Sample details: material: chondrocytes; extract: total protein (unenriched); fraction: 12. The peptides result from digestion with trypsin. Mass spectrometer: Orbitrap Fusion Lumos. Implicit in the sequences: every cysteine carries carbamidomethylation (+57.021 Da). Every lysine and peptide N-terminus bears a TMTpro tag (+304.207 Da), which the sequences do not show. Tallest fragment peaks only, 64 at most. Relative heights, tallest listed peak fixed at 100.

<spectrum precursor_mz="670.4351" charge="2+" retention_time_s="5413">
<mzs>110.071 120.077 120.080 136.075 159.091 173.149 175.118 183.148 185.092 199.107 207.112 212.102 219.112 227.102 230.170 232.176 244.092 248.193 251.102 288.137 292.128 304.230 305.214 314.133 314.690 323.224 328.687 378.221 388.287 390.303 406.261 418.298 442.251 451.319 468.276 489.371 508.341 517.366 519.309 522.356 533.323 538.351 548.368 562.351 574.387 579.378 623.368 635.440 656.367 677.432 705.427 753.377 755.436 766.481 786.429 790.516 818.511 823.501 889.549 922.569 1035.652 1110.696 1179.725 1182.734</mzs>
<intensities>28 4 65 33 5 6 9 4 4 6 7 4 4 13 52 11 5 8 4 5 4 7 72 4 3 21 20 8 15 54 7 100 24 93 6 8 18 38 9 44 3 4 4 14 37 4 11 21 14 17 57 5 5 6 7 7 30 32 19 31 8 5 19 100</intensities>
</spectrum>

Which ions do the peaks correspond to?
451.319 = y1 | 522.356 = y2 | 635.440 = y3 | 766.481 = y4 | 823.501 = y5 | 922.569 = y6 | 418.298 = b1 | 517.366 = b2 | 574.387 = b3 | 705.427 = b4 | 818.511 = b5 | 889.549 = b6 | 390.303 = a1 | 489.371 = a2 | 677.432 = a4 | 790.516 = a5 | 288.137 = VGM internal | 305.214 = tag ion

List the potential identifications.
IVGMIAK
Match probability: 0.99

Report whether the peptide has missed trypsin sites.
Zero.

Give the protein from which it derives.
AP-3 complex subunit beta-1 (Ap3b1, Q9Z1T1), residues 66 to 72.

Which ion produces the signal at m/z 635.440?
The peak at m/z 635.440 comes from y3, that is, the last 3 residues (IAK), charge 1+.

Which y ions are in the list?
y1, y2, y3, y4, y5 and y6.